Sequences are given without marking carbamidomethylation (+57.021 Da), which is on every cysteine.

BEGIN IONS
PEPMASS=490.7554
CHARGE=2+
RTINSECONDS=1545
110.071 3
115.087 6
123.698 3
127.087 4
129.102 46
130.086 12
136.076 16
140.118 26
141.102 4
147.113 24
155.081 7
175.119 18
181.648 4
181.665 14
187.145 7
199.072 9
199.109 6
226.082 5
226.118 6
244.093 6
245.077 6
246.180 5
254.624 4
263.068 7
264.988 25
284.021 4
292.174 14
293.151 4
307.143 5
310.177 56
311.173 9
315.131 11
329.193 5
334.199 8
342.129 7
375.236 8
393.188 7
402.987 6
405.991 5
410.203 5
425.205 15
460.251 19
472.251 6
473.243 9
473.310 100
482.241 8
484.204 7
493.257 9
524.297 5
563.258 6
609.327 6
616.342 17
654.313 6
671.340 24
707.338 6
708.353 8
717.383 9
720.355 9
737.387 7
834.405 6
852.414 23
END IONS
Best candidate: KDQAIDYK
P(correct): 99%
Molecular formula: C43H69N11O15
Calculated monoisotopic mass: 979.4975 Da
Mass error: -1.2 ppm
Share of listed intensity explained: 38%
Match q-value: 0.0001
Neutral mass: 979.496 Da
Order not shown by the fragments: A4-I5
Peak labels:
129.102  y1-H2O
130.086  y1-NH3
136.076  immonium Y
147.113  y1
226.118  b2-H2O
293.151  y2-NH3
310.177  y2
315.131  int DQA
425.205  y3
482.241  p-NH3++
609.327  y5
654.313  b6-NH3
671.340  b6
720.355  y6-NH3
737.387  y6
834.405  b7
852.414  y7

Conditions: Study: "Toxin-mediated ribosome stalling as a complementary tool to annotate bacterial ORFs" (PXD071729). The analysed material came from Mycobacterium tuberculosis H37Rv. Proteins were cut into peptides with trypsin. Spectrometer: Orbitrap Eclipse.